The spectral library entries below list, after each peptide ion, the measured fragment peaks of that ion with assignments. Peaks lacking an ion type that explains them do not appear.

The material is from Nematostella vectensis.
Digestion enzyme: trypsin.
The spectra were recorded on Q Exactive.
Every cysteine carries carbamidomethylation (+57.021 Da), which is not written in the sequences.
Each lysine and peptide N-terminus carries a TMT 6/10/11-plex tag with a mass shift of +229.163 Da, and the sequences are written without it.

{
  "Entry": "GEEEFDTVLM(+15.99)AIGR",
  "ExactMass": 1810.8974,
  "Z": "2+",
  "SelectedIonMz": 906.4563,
  "x": [120.081,158.092,175.118,215.113,230.169,232.139,287.190,345.222,388.239,416.233,416.261,499.297,517.281,612.383,646.321,674.317,793.390,812.495,821.385,897.450,927.524,936.411,1019.446,1037.458,1074.591,1108.530,1118.516,1136.527,1203.632,1221.620,1249.611],
  "h": [31,17,60,14,73,17,18,12,22,35,21,14,11,12,14,43,25,92,16,17,14,100,16,47,24,29,52,57,26,12,31],
  "annotation": ["imm. F","y(1)-NH3+","y(1)+","y(2)-NH3+","cleaved tag","y(2)+","b(1)+","y(3)+","a(2)+","b(2)+","y(4)+","y(5)-CH4SO+","a(3)+","y(6)-CH4SO+","a(4)+","b(4)+","a(5)+","y(8)-CH4SO+","b(5)+","prec-H2O++","y(9)-CH4SO+","b(6)+","b(7)-H2O+","b(7)+","y(10)-CH4SO+","a(8)+","b(8)-H2O+","b(8)+","y(11)-CH4SO+","a(9)+","b(9)+"]
}
Posterior probability: 99%

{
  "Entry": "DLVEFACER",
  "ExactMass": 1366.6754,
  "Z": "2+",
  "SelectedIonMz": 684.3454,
  "x": [102.055,112.087,120.081,133.043,157.107,158.092,175.118,230.169,345.195,458.279,535.228,557.348,682.295,686.391,811.336,904.490,1023.488],
  "h": [17,14,45,16,8,24,100,54,46,15,8,23,13,43,19,16,35],
  "annotation": ["imm. E","imm. R-NH3","imm. F","imm. C(cam)","y(1)-H2O+","y(1)-NH3+","y(1)+","cleaved tag","b(1)+","b(2)+","y(4)+","b(3)+","y(5)+","b(4)+","y(6)+","b(6)+","y(8)+"]
}
Posterior probability: 99%

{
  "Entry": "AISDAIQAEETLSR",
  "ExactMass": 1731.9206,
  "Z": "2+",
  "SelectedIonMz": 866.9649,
  "x": [101.071,102.055,112.087,158.092,175.118,201.086,230.169,245.123,273.211,301.206,375.234,386.296,414.290,476.281,501.323,605.325,616.347,687.384,800.468,805.403,928.522,933.458,999.560,1046.544,1117.582,1128.601,1232.604,1257.643,1319.640,1358.685,1432.719],
  "h": [7,7,9,7,33,6,100,7,20,74,8,12,29,22,12,19,50,42,31,8,18,12,13,13,63,14,13,10,38,6,41],
  "annotation": ["imm. Q","imm. E","imm. R-NH3","y(1)-NH3+","y(1)+","internal-AE","cleaved tag","y(2)-NH3+","a(1)+","b(1)+","y(3)+","a(2)+","b(2)+","y(4)+","b(3)+","y(5)+","b(4)+","b(5)+","b(6)+","y(7)+","b(7)+","y(8)+","b(8)+","y(9)+","y(10)+","b(9)+","y(11)+","b(10)+","y(12)+","b(11)+","y(13)+"]
}
Posterior probability: 99%

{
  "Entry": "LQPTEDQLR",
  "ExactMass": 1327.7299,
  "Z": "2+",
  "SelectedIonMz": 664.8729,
  "x": [101.071,102.055,112.087,158.092,175.118,230.169,244.092,271.175,315.258,343.253,398.249,416.260,443.175,443.316,471.311,484.742,514.260,531.287,571.234,660.328,669.410,761.376,770.456,798.454,841.401,858.428,913.478,968.477,969.459,986.487,1013.539,1041.537],
  "h": [9,5,7,18,74,100,8,11,38,74,7,92,10,16,95,5,3,19,7,3,11,6,4,15,7,66,51,8,20,22,6,21],
  "annotation": ["imm. Q","imm. E","imm. R-NH3","y(1)-NH3+","y(1)+","cleaved tag","internal-DQ","y(2)-NH3+","a(1)+","b(1)+","y(3)-H2O+","y(3)+","internal-PTED","a(2)+","b(2)+","y(8)-H2O++","y(4)-NH3+","y(4)+","internal-PTEDQ","y(5)+","b(4)+","y(6)+","a(5)+","b(5)+","y(7)-NH3+","y(7)+","b(6)+","y(8)-H2O+","y(8)-NH3+","y(8)+","a(7)+","b(7)+"]
}
Posterior probability: 99%

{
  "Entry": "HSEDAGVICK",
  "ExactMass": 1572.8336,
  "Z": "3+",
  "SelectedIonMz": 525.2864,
  "x": [102.055,110.071,133.043,184.118,218.628,230.170,244.092,246.127,274.121,339.233,367.228,376.275,436.250,454.260,518.295,519.278,536.305,555.307,565.291,583.302,649.389,680.318,698.329,741.371,748.456,751.356,769.366,798.392,805.478,808.377,826.387,897.461,925.455],
  "h": [1,2,5,1,1,26,1,1,2,2,13,34,1,7,2,4,93,4,3,9,40,8,56,4,2,4,26,5,2,8,100,14,15],
  "annotation": ["imm. E","imm. H","imm. C(cam)","b(1)++","b(2)-H2O++","cleaved tag","internal-DAG","internal-IC-CO","internal-IC","a(1)+","b(1)+","y(1)+","b(2)-H2O+","b(2)+","y(2)-H2O+","prec-H2O+++","y(2)+","a(3)+","b(3)-H2O+","b(3)+","y(3)+","b(4)-H2O+","b(4)+","a(5)+","y(4)+","b(5)-H2O+","b(5)+","a(6)+","y(5)+","b(6)-H2O+","b(6)+","a(7)+","b(7)+"]
}
Posterior probability: 99%

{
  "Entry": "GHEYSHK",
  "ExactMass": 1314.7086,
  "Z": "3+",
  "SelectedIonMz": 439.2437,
  "x": [102.055,110.071,136.075,197.103,207.087,225.097,230.169,249.097,267.107,287.190,376.274,396.254,424.249,470.727,495.322,513.332,525.296,553.291,582.353,600.364,688.359,716.353,763.426,775.390,785.374,803.385,874.459,892.467],
  "h": [47,86,69,9,3,11,65,2,2,15,93,51,99,2,6,99,31,100,12,56,24,24,12,9,15,16,3,2],
  "annotation": ["imm. E","imm. H","imm. Y","internal-SH-CO","internal-SH-H2O","internal-SH","cleaved tag","internal-HE-H2O","internal-HE","b(1)+","y(1)+","a(2)+","b(2)+","b(6)++","y(2)-H2O+","y(2)+","a(3)+","b(3)+","y(3)-H2O+","y(3)+","a(4)+","b(4)+","y(4)+","a(5)+","b(5)-H2O+","b(5)+","y(5)-H2O+","y(5)+"]
}
Posterior probability: 99%